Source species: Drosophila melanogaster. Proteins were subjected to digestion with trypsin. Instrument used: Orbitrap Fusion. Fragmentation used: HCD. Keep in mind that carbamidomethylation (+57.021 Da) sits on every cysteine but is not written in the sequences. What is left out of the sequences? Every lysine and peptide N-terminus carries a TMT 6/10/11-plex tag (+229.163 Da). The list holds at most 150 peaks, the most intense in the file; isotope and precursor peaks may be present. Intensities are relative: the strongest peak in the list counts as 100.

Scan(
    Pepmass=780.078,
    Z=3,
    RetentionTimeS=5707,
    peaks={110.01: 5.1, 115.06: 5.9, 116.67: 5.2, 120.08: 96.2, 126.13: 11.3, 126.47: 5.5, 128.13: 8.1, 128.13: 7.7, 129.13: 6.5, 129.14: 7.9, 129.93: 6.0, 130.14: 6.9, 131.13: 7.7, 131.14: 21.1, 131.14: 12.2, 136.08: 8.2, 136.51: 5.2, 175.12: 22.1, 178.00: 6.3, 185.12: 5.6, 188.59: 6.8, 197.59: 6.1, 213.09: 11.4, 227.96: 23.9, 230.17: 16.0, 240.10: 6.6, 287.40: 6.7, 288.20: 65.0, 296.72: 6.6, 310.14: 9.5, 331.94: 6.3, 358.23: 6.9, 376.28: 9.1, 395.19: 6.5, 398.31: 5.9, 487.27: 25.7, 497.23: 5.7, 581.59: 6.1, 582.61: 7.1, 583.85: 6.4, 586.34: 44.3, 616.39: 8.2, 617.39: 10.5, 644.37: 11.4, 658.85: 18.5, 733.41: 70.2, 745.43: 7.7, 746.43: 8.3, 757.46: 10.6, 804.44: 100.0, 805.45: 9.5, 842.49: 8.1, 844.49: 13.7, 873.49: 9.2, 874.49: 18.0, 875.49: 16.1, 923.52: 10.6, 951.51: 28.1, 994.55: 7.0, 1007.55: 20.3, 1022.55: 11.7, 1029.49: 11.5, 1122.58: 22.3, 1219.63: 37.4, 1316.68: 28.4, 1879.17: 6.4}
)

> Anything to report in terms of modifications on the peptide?
No, none to report.

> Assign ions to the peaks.
175.12 -> y_1, 288.20 -> y_2, 644.37 -> y_5, 757.46 -> y_6, 844.49 -> y_7, 1007.55 -> y_8, 1122.58 -> y_9, 1219.63 -> y_10, 1316.68 -> y_11, 658.85 -> y_11++, 358.23 -> b_1, 487.27 -> b_2, 586.34 -> b_3, 733.41 -> b_4, 804.44 -> b_5, 951.51 -> b_6, 1022.55 -> b_7, 923.52 -> a_6, 994.55 -> a_7, 213.09 -> PD internal, 310.14 -> PPD internal, 120.08 -> immonium F, 136.08 -> immonium Y, 230.17 -> whole tag, 126.13 -> tag reporter, 128.13 -> tag reporter, 128.13 -> tag reporter, 129.13 -> tag reporter, 129.14 -> tag reporter, 130.14 -> tag reporter, 131.13 -> tag reporter, 131.14 -> tag reporter, 131.14 -> tag reporter, 805.45 -> b_5 isotope

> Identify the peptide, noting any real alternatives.
QEVFAFAPPDYSLLQDIR
How sure: firm

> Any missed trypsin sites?
The peptide contains none.